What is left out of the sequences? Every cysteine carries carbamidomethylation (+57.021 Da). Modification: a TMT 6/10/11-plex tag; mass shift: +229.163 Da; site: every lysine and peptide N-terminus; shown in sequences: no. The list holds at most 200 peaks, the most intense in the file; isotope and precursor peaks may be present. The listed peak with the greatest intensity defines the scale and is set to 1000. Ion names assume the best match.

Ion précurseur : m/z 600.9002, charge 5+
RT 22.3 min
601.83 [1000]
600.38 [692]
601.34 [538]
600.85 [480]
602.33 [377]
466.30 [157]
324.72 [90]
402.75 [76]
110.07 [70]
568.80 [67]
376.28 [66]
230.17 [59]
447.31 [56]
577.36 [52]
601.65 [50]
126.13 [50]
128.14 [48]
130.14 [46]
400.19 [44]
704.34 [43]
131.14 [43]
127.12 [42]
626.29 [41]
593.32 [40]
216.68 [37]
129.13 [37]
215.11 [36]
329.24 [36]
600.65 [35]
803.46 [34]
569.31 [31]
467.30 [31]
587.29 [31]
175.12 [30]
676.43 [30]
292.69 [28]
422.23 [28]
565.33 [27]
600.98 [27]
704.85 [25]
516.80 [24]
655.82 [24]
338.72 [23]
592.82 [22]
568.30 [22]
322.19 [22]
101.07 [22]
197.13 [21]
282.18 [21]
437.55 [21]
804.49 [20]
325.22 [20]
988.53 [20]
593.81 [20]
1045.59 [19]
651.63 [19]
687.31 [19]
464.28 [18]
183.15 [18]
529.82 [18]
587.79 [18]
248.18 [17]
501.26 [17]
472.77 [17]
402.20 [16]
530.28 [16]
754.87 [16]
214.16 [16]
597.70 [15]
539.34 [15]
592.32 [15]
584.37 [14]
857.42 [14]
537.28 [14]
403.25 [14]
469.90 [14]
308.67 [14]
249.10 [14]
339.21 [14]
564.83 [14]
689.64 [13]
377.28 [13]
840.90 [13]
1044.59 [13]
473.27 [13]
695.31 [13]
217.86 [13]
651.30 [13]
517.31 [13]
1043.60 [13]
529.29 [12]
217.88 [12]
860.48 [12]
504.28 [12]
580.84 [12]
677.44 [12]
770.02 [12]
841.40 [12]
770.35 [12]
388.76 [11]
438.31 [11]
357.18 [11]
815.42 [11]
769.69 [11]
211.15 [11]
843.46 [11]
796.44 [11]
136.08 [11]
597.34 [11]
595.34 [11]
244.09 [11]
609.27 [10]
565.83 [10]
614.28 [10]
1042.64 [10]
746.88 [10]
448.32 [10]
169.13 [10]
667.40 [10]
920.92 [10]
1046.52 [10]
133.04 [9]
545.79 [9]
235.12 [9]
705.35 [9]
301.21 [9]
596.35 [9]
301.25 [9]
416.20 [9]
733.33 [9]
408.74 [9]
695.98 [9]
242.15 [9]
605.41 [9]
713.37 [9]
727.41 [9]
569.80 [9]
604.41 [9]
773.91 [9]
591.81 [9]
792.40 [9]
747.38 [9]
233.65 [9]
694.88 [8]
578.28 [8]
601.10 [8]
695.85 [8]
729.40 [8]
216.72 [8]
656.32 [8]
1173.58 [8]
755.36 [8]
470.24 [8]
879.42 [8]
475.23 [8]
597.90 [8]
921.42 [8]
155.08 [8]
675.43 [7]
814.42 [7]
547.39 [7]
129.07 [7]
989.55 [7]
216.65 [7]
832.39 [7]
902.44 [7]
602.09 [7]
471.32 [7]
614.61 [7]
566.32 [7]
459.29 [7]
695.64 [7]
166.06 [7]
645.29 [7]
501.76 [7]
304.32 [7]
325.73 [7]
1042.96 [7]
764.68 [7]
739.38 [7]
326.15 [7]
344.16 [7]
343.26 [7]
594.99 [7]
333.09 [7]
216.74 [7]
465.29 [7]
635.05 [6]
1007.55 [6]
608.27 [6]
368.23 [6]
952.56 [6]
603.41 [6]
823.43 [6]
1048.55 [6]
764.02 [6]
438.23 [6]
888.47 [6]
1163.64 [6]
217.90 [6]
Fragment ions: 376.28: y1; 447.31: y2; 584.37: y3; 292.69: y3²⁺; 843.46: y6; 422.23: y6²⁺; 1173.58: y9; 587.29: y9²⁺; 655.82: y10²⁺; 437.55: y10³⁺; 704.34: y11²⁺; 469.90: y11³⁺; 754.87: y12²⁺; 840.90: y14²⁺; 920.92: y15²⁺; 614.28: y15³⁺; 695.31: y17³⁺; 329.24: b1; 466.30: b2; 233.65: b2²⁺; 282.18: b3²⁺; 676.43: b4; 338.72: b4²⁺; 804.49: b5; 402.75: b5²⁺; 459.29: b6²⁺; 516.80: b7²⁺; 580.84: b8²⁺; 746.88: b11²⁺; 578.28: y9-H2O²⁺; 695.85: y11-NH3²⁺; 832.39: y14-NH3²⁺; 301.25: a1; 438.31: a2; 333.09: int(CGD); 357.18: int(QID); 101.07: immonium Q; 110.07: immonium H; 133.04: immonium C(cam); 230.17: intact tag; 126.13: reporter ion; 127.12: reporter ion; 128.14: reporter ion; 129.13: reporter ion; 130.14: reporter ion; 131.14: reporter ion; 377.28: y1 iso1; 403.25: b5²⁺ iso1; 448.32: y2 iso1; 467.30: b2 iso1; 470.24: y11³⁺ iso1; 517.31: b7²⁺ iso1; 614.61: y15³⁺ iso1; 656.32: y10²⁺ iso1; 677.44: b4 iso1; 704.85: y11²⁺ iso1; 705.35: y11²⁺ iso2; 747.38: b11²⁺ iso1; 841.40: y14²⁺ iso1; 921.42: y15²⁺ iso1
Call: VHPLQIDQCGDTPHNTDGSDHAK, very strong, 99%
Intensity explained: 23%
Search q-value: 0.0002
Protein's organism: Rattus norvegicus
Measured neutral mass: 2999.465 Da
Stretches of unproven order: G10-D11, N15-D17, G18-D20

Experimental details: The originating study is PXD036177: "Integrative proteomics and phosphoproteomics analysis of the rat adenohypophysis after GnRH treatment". Source species: Rattus norvegicus. The sample: material: adenohypophysis; multiplexed conditions: negative control and GnRH (gonadorelin) treated. The proteins had been digested by trypsin. Fragmentation by HCD; spectra measured on Q Exactive HF.